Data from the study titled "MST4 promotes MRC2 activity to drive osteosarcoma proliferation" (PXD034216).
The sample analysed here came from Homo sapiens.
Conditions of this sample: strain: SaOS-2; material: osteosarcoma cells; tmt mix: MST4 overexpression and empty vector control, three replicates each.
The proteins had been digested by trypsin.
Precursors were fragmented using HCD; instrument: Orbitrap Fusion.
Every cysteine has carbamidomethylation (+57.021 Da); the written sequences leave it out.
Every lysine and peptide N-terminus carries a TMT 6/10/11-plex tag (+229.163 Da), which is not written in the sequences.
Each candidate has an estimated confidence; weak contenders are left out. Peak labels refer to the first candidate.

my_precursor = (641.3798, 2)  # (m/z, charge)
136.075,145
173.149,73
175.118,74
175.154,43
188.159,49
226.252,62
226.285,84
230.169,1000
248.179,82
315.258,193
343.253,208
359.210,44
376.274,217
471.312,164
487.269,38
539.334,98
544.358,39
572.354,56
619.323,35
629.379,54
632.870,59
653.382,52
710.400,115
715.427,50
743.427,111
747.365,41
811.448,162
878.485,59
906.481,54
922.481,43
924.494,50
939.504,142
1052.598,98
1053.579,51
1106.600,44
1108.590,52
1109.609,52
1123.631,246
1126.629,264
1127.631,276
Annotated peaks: y(1) +K = 376.274; y(2) +Y = 539.334; y(3) +N = 653.382; y(4) +G = 710.400; y(5) +T = 811.448; y(6) +Q = 939.504; b(1) +L = 343.253; b(2) +Q = 471.312; b(3) +T = 572.354; b(4) +G = 629.379; b(5) +N = 743.427; b(6) +Y = 906.481; y(6)-NH3 = 922.481; a(1) = 315.258; a(3) = 544.358; a(5) = 715.427; a(6) = 878.485; prec-NH3^2 = 632.870; immonium Y = 136.075; intact tag = 230.169
Hits: {"LQTGNYK": 0.99}
Formula: C52[13C]8H98N12[15N]2O16
Precursor error: -3.4 ppm
Intensity explained: 63%
Protein: Leucine-rich PPR motif-containing protein, mitochondrial (LRPPRC, P42704)
Peptide ends: one end was not made by the enzyme